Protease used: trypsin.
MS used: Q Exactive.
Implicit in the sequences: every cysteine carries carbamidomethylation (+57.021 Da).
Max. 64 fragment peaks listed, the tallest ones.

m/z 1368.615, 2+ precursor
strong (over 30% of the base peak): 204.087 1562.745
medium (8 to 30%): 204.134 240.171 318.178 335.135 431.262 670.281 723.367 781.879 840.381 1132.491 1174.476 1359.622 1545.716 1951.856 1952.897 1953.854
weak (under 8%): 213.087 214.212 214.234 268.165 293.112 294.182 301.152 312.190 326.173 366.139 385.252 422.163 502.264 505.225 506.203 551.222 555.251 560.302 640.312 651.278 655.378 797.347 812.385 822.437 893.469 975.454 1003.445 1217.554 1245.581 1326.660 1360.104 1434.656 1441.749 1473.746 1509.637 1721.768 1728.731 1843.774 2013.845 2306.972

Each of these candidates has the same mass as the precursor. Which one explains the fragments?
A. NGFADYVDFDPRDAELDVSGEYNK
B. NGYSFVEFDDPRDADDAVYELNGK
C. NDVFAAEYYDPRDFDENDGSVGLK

Choose B, NGYSFVEFDDPRDADDAVYELNGK.

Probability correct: 90%
Interpreted peaks:
y14	1562.745
y3	318.178
y14^2+	781.879
internal PRDADD	670.281
y6	723.367
y14-NH3	1545.716
b3	335.135
y4	431.262
y2	204.134
b10	1174.476
y5	560.302
b15	1728.731
parent-NH3^2+	1360.104
internal PRDAD	555.251
b6-NH3	651.278
y8	893.469
internal DP	213.087
y3-NH3	301.152
b18	2013.845
b4	422.163
b7	797.347
internal YE	293.112
b5-H2O	551.222
y7	822.437